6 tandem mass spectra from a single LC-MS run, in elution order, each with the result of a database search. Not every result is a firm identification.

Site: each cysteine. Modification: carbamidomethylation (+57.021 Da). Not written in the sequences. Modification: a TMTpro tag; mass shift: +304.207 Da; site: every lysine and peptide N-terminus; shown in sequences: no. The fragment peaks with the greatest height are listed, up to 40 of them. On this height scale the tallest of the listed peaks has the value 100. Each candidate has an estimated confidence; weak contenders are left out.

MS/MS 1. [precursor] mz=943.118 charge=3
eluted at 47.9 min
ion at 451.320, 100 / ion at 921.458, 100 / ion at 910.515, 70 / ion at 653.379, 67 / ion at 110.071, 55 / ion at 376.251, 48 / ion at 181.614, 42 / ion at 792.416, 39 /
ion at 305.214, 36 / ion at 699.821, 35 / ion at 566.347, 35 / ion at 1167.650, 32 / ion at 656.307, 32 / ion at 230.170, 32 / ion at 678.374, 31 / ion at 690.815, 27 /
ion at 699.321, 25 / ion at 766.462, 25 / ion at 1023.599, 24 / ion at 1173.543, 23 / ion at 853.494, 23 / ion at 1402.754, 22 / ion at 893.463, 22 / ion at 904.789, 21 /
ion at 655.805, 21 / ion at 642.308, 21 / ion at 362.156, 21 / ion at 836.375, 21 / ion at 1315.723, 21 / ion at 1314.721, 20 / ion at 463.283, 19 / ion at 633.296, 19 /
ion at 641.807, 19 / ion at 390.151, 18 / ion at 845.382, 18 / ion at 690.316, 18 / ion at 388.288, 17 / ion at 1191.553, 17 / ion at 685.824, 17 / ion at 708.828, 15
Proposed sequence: ASTNNESS[+79.9663]NHSFGSLGSLSDK
Posterior probability: 0.55
Runners-up: ASTNNES[+79.9663]SNHSFGSLGSLSDK (0.35); ASTNNESSNHS[+79.9663]FGSLGSLSDK (0.10)
Same sequence; the site is what is uncertain.
Protein's organism: Homo sapiens
Interpreted peaks (best match):
ion at 451.320, 100 y(1)+ / ion at 921.458, 100 b(6)+ / ion at 910.515, 70 y(6)+ / ion at 653.379, 67 y(3)+ / ion at 110.071, 55 imm(H) / ion at 376.251, 48 b(1)+ / ion at 181.614, 42 unknown / ion at 792.416, 39 b(5)+ /
ion at 305.214, 36 whole tag / ion at 699.821, 35 unknown / ion at 566.347, 35 y(2)+ / ion at 1167.650, 32 y(9)+ / ion at 656.307, 32 unknown / ion at 230.170, 32 unknown / ion at 678.374, 31 b(4)+ / ion at 690.815, 27 unknown /
ion at 699.321, 25 unknown / ion at 766.462, 25 y(4)+ / ion at 1023.599, 24 y(7)+ / ion at 1173.543, 23 unknown / ion at 853.494, 23 y(5)+ / ion at 1402.754, 22 unknown / ion at 893.463, 22 a(6)+ / ion at 904.789, 21 unknown /
ion at 655.805, 21 unknown / ion at 642.308, 21 unknown / ion at 362.156, 21 unknown / ion at 836.375, 21 unknown / ion at 1315.723, 21 y(10)+ isotope / ion at 1314.721, 20 y(10)+ / ion at 463.283, 19 b(2)+ / ion at 633.296, 19 unknown /
ion at 641.807, 19 unknown / ion at 390.151, 18 unknown / ion at 845.382, 18 unknown / ion at 690.316, 18 unknown / ion at 388.288, 17 unknown / ion at 1191.553, 17 b(9)-H3PO4+ / ion at 685.824, 17 unknown / ion at 708.828, 15 unknown

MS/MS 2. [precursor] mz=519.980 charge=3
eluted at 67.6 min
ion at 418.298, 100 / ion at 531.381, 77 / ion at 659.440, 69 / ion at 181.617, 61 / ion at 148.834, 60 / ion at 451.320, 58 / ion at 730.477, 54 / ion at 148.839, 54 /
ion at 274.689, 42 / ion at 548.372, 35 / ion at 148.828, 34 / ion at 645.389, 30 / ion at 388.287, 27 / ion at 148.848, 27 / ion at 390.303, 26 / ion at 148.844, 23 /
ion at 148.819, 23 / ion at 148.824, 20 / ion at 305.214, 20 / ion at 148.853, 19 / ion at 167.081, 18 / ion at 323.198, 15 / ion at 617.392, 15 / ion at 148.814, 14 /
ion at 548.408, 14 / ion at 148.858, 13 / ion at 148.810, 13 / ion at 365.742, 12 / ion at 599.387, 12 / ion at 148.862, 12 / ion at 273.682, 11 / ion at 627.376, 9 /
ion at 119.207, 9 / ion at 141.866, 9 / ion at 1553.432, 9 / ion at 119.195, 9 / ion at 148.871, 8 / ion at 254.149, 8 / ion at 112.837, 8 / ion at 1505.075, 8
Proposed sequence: LGALALS[+79.9663]PK
Posterior probability: 0.99
Runners-up: none in contention
Modified residues: phosphorylation on S7
Molecular formula: C56[13C]14H123N12[15N]4O20P
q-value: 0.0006
Protein's organism: Homo sapiens
Residues the ladder does not order: G2-L4, L6-S7
Interpreted peaks:
ion at 418.298, 100 b(1)+ / ion at 531.381, 77 unknown / ion at 659.440, 69 b(4)+ / ion at 181.617, 61 unknown / ion at 148.834, 60 unknown / ion at 451.320, 58 y(1)+ / ion at 730.477, 54 b(5)+ / ion at 148.839, 54 unknown /
ion at 274.689, 42 y(2)++ / ion at 548.372, 35 y(2)+ / ion at 148.828, 34 unknown / ion at 645.389, 30 unknown / ion at 388.287, 27 unknown / ion at 148.848, 27 unknown / ion at 390.303, 26 a(1)+ / ion at 148.844, 23 unknown /
ion at 148.819, 23 unknown / ion at 148.824, 20 unknown / ion at 305.214, 20 whole tag / ion at 148.853, 19 unknown / ion at 167.081, 18 unknown / ion at 323.198, 15 unknown / ion at 617.392, 15 y(3)-H3PO4+ / ion at 148.814, 14 unknown /
ion at 548.408, 14 unknown / ion at 148.858, 13 unknown / ion at 148.810, 13 unknown / ion at 365.742, 12 y(4)-H3PO4++ / ion at 599.387, 12 unknown / ion at 148.862, 12 unknown / ion at 273.682, 11 unknown / ion at 627.376, 9 unknown /
ion at 119.207, 9 unknown / ion at 141.866, 9 unknown / ion at 1553.432, 9 unknown / ion at 119.195, 9 unknown / ion at 148.871, 8 unknown / ion at 254.149, 8 unknown / ion at 112.837, 8 unknown / ion at 1505.075, 8 unknown

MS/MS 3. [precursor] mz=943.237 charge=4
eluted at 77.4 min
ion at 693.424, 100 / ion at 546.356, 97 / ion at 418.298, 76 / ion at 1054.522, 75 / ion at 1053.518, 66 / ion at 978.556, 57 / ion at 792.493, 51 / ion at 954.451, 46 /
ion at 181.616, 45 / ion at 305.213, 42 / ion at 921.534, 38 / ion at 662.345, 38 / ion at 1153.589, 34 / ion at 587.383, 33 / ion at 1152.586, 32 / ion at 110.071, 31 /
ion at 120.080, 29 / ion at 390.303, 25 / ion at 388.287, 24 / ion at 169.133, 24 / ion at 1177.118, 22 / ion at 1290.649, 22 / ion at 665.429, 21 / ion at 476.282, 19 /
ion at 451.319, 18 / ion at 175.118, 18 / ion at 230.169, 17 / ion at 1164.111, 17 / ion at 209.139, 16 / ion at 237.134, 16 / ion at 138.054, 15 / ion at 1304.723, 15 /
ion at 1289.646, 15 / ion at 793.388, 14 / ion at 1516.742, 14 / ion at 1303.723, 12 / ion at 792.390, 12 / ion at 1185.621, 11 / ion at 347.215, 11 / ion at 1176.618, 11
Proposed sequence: IQFVEGPVEPGKPTS[+79.9663]PEHVVYEGETVTR
Posterior probability: 0.75
Runners-up: IQFVEGPVEPGKPT[+79.9663]SPEHVVYEGETVTR (0.20)
Same sequence; the site is what is uncertain.
Protein's organism: Homo sapiens
Interpreted peaks (best match):
ion at 693.424, 100 b(3)+ / ion at 546.356, 97 b(2)+ / ion at 418.298, 76 b(1)+ / ion at 1054.522, 75 y(9)+ isotope / ion at 1053.518, 66 y(9)+ / ion at 978.556, 57 b(6)+ / ion at 792.493, 51 b(4)+ / ion at 954.451, 46 y(8)+ /
ion at 181.616, 45 unknown / ion at 305.213, 42 whole tag / ion at 921.534, 38 b(5)+ / ion at 662.345, 38 y(6)+ / ion at 1153.589, 34 y(10)+ isotope / ion at 587.383, 33 internal PGK / ion at 1152.586, 32 y(10)+ / ion at 110.071, 31 imm(H) /
ion at 120.080, 29 imm(F) / ion at 390.303, 25 a(1)+ / ion at 388.287, 24 unknown / ion at 169.133, 24 unknown / ion at 1177.118, 22 b(16)++ isotope / ion at 1290.649, 22 y(11)+ isotope / ion at 665.429, 21 a(3)+ / ion at 476.282, 19 y(4)+ /
ion at 451.319, 18 unknown / ion at 175.118, 18 y(1)+ / ion at 230.169, 17 unknown / ion at 1164.111, 17 unknown / ion at 209.139, 16 internal HV-CO / ion at 237.134, 16 internal HV / ion at 138.054, 15 unknown / ion at 1304.723, 15 b(9)+ isotope /
ion at 1289.646, 15 y(11)+ / ion at 793.388, 14 unknown / ion at 1516.742, 14 unknown / ion at 1303.723, 12 b(9)+ / ion at 792.390, 12 unknown / ion at 1185.621, 11 unknown / ion at 347.215, 11 unknown / ion at 1176.618, 11 b(16)++

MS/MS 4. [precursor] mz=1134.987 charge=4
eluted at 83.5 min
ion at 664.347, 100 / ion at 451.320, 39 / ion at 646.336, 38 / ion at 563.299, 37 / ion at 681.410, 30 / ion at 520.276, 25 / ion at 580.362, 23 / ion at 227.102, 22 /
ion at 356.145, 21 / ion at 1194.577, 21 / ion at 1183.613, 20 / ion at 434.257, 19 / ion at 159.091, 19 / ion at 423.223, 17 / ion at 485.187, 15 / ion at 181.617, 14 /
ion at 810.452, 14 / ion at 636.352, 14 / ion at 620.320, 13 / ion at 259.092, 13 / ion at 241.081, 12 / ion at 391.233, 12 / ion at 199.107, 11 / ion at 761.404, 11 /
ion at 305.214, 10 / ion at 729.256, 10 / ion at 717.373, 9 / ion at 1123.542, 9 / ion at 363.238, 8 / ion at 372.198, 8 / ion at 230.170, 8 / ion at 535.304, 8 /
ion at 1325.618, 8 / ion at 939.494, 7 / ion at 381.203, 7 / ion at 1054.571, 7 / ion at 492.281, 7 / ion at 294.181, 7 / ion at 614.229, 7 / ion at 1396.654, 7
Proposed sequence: EETPPPVEPEEEEDTEDAGLDDWEAMAS[+79.9663]DEETEK
Posterior probability: 0.90
Runners-up: none in contention
Modified residues: phosphorylation on S28
Molecular formula: C175[13C]14H285N38[15N]4O82PS
Protein's organism: Homo sapiens
Residues the ladder does not order: P5-V7, P9-D29
Interpreted peaks:
ion at 664.347, 100 b(3)+ / ion at 451.320, 39 y(1)+ / ion at 646.336, 38 b(3)-H2O+ / ion at 563.299, 37 b(2)+ / ion at 681.410, 30 y(3)+ / ion at 520.276, 25 internal PPPVE / ion at 580.362, 23 y(2)+ / ion at 227.102, 22 internal EP /
ion at 356.145, 21 internal EPE / ion at 1194.577, 21 y(8)-H3PO4+ / ion at 1183.613, 20 b(8)+ / ion at 434.257, 19 b(1)+ / ion at 159.091, 19 imm(W) / ion at 423.223, 17 internal PPVE / ion at 485.187, 15 internal EPEE / ion at 181.617, 14 unknown /
ion at 810.452, 14 y(4)+ / ion at 636.352, 14 a(3)+ / ion at 620.320, 13 unknown / ion at 259.092, 13 internal EE / ion at 241.081, 12 internal EE-H2O / ion at 391.233, 12 internal PPPV / ion at 199.107, 11 internal TP / ion at 761.404, 11 b(4)+ /
ion at 305.214, 10 whole tag / ion at 729.256, 10 internal PEEEED / ion at 717.373, 9 unknown / ion at 1123.542, 9 y(7)-H3PO4+ / ion at 363.238, 8 unknown / ion at 372.198, 8 unknown / ion at 230.170, 8 unknown / ion at 535.304, 8 a(2)+ /
ion at 1325.618, 8 y(9)-H3PO4+ / ion at 939.494, 7 y(5)+ / ion at 381.203, 7 unknown / ion at 1054.571, 7 b(7)+ / ion at 492.281, 7 unknown / ion at 294.181, 7 internal PPV / ion at 614.229, 7 internal PEEEE / ion at 1396.654, 7 y(10)-H3PO4+

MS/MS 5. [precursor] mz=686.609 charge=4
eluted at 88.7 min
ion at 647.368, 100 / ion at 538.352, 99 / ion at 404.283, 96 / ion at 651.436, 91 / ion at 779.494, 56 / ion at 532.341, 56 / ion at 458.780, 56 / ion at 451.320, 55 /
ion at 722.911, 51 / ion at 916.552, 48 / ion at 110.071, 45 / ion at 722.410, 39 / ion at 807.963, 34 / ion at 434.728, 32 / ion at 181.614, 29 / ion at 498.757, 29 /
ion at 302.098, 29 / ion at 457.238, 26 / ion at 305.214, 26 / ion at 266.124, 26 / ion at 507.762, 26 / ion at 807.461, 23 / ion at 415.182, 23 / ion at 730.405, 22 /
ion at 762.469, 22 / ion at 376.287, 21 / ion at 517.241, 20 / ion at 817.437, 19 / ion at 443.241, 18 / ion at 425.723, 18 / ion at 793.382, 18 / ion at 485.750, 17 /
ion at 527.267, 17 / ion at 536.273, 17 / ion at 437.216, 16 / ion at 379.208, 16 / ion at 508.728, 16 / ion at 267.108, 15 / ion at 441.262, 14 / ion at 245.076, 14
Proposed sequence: VQDTS[+79.9663]NTGLGEDIIHQLSK
Posterior probability: 0.45
Runners-up: VQDT[+79.9663]SNTGLGEDIIHQLSK (0.40); VQDTSNT[+79.9663]GLGEDIIHQLSK (0.15)
Same sequence; the site is what is uncertain.
Protein's organism: Homo sapiens
Interpreted peaks (best match):
ion at 647.368, 100 b(3)+ / ion at 538.352, 99 y(2)+ / ion at 404.283, 96 b(1)+ / ion at 651.436, 91 y(3)+ / ion at 779.494, 56 y(4)+ / ion at 532.341, 56 b(2)+ / ion at 458.780, 56 y(5)++ / ion at 451.320, 55 y(1)+ /
ion at 722.911, 51 y(10)++ isotope / ion at 916.552, 48 y(5)+ / ion at 110.071, 45 imm(H) / ion at 722.410, 39 y(10)++ / ion at 807.963, 34 y(12)++ isotope / ion at 434.728, 32 unknown / ion at 181.614, 29 unknown / ion at 498.757, 29 unknown /
ion at 302.098, 29 internal GED / ion at 457.238, 26 unknown / ion at 305.214, 26 whole tag / ion at 266.124, 26 internal HQ / ion at 507.762, 26 unknown / ion at 807.461, 23 y(12)++ / ion at 415.182, 23 internal LGED / ion at 730.405, 22 b(4)-H2O+ /
ion at 762.469, 22 y(4)-NH3+ / ion at 376.287, 21 a(1)+ / ion at 517.241, 20 unknown / ion at 817.437, 19 b(5)-H3PO4+ / ion at 443.241, 18 unknown / ion at 425.723, 18 unknown / ion at 793.382, 18 unknown / ion at 485.750, 17 unknown /
ion at 527.267, 17 unknown / ion at 536.273, 17 unknown / ion at 437.216, 16 unknown / ion at 379.208, 16 internal IHQ / ion at 508.728, 16 unknown / ion at 267.108, 15 unknown / ion at 441.262, 14 unknown / ion at 245.076, 14 internal ED

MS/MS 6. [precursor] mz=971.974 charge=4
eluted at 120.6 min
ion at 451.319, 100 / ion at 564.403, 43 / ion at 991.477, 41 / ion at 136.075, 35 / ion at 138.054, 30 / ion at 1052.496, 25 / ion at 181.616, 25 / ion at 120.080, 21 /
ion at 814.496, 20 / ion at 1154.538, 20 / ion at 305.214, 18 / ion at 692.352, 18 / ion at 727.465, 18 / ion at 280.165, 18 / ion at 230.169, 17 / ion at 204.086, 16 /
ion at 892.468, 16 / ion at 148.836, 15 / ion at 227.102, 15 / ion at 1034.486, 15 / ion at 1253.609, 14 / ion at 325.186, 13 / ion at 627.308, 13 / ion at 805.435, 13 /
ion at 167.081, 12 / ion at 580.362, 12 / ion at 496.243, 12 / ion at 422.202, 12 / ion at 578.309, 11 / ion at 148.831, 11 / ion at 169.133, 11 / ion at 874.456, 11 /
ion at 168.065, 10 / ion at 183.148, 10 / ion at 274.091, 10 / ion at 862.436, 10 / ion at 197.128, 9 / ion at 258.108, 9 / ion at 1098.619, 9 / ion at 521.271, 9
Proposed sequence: SADNLSCPS[+79.9663]PLNVMEPVTELM[+15.9949]QEQSYLK
Posterior probability: 0.50
Runners-up: SADNLSCPS[+79.9663]PLNVM[+15.9949]EPVTELMQEQSYLK (0.35)
Same sequence; the site is what is uncertain.
Protein's organism: Homo sapiens
Interpreted peaks (best match):
ion at 451.319, 100 y(1)+ / ion at 564.403, 43 y(2)+ / ion at 991.477, 41 unknown / ion at 136.075, 35 imm(Y) / ion at 138.054, 30 unknown / ion at 1052.496, 25 b(7)+ / ion at 181.616, 25 unknown / ion at 120.080, 21 unknown /
ion at 814.496, 20 y(4)+ / ion at 1154.538, 20 unknown / ion at 305.214, 18 whole tag / ion at 692.352, 18 b(4)+ / ion at 727.465, 18 y(3)+ / ion at 280.165, 18 unknown / ion at 230.169, 17 unknown / ion at 204.086, 16 unknown /
ion at 892.468, 16 b(6)+ / ion at 148.836, 15 unknown / ion at 227.102, 15 internal EP / ion at 1034.486, 15 b(7)-H2O+ / ion at 1253.609, 14 unknown / ion at 325.186, 13 internal PLN / ion at 627.308, 13 unknown / ion at 805.435, 13 b(5)+ /
ion at 167.081, 12 unknown / ion at 580.362, 12 unknown / ion at 496.243, 12 unknown / ion at 422.202, 12 unknown / ion at 578.309, 11 b(3)+ / ion at 148.831, 11 unknown / ion at 169.133, 11 internal PV-CO / ion at 874.456, 11 b(6)-H2O+ /
ion at 168.065, 10 unknown / ion at 183.148, 10 unknown / ion at 274.091, 10 unknown / ion at 862.436, 10 unknown / ion at 197.128, 9 internal PV / ion at 258.108, 9 internal QE / ion at 1098.619, 9 unknown / ion at 521.271, 9 unknown

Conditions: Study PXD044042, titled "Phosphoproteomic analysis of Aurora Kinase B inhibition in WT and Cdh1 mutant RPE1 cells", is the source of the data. Taxonomy: Homo sapiens. Recorded for this sample: strain: RPE1; material: cells; tmt mix: wild type and Cdh1 mutant, barasertib and untreated. The digesting enzyme was trypsin. These are HCD spectra acquired on Orbitrap Eclipse.